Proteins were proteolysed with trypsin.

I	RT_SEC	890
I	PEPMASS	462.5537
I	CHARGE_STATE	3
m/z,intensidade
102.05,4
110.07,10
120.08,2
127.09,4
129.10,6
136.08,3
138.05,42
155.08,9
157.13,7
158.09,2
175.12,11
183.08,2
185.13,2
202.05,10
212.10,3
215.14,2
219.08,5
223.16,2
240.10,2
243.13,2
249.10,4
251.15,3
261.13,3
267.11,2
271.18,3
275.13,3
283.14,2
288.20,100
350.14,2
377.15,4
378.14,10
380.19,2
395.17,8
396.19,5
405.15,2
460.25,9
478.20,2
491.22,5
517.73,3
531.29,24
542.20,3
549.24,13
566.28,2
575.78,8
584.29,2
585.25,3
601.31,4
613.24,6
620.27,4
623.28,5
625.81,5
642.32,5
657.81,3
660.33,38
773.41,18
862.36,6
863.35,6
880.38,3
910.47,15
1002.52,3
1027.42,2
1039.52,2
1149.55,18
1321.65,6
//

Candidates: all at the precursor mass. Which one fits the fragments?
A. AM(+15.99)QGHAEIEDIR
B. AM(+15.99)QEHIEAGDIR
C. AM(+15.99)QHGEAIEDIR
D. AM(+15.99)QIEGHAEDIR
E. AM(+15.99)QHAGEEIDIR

Selected: B, AM(+15.99)QEHIEAGDIR. Compare the matched b and y ions: 6 for A, 12 for B, 6 for C, 6 for D and 6 for E.

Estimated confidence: 99%
Ion assignments: 102.05 E immonium; 110.07 H immonium; 155.08 b2-CH4SO; 158.09 y1-NH3; 175.12 y1; 215.14 int. IE-CO; 219.08 b2; 223.16 int. HI-CO; 243.13 int. IE; 249.10 int. EH-H2O; 251.15 int. HI; 267.11 int. EH; 271.18 y2-NH3; 283.14 b3-CH4SO; 288.20 y2; 377.15 int. QEH-H2O; 380.19 int. EHI; 395.17 int. QEH; 405.15 int. M(+15.99)QE; 460.25 y4; 531.29 y5; 542.20 int. M(+15.99)QEH; 549.24 b5-CH4SO; 575.78 y10-NH3 2+; 584.29 y10 2+; 585.25 a5; 613.24 b5; 625.81 y11-CH4SO 2+; 642.32 y6-H2O; 657.81 y11 2+; 660.33 y6; 773.41 y7; 910.47 y8; 1039.52 y9